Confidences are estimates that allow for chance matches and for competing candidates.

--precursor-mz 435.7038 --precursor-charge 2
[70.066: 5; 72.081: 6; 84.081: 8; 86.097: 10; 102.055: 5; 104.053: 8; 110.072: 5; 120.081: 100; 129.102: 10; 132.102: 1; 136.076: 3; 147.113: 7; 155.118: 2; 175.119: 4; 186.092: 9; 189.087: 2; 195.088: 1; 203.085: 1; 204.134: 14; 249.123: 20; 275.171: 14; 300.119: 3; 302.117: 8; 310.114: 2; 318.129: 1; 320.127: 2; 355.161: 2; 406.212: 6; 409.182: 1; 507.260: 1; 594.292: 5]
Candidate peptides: {"FESTMAGK": "99%"}
Modified residues: none
Matched intensity: 80%
Backbone bonds with an ion: 6 of 7
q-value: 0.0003
From protein: Protein CAJ1 (CAJ1, P39101)
Protein's organism: Saccharomyces cerevisiae
Residues the ladder does not order: F1-E2
Peak assignments:
imm K-NH3: 84.081
imm E: 102.055
imm M: 104.053
imm F: 120.081
y1-H2O: 129.102
y1: 147.113
internal ST: 189.087
internal MA: 203.085
y2: 204.134
a2: 249.123
y3: 275.171
internal EST-H2O: 300.119
internal STM-H2O: 302.117
internal EST: 318.129
internal STM: 320.127
y4: 406.212
y5: 507.260
y6: 594.292

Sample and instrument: Derived from Saccharomyces cerevisiae. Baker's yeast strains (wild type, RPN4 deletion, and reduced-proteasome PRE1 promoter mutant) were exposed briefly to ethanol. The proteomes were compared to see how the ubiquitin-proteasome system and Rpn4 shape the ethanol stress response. Sample details: medium: YPD. Peptides were produced with trypsin as the protease. Spectrometer: Q Exactive HF.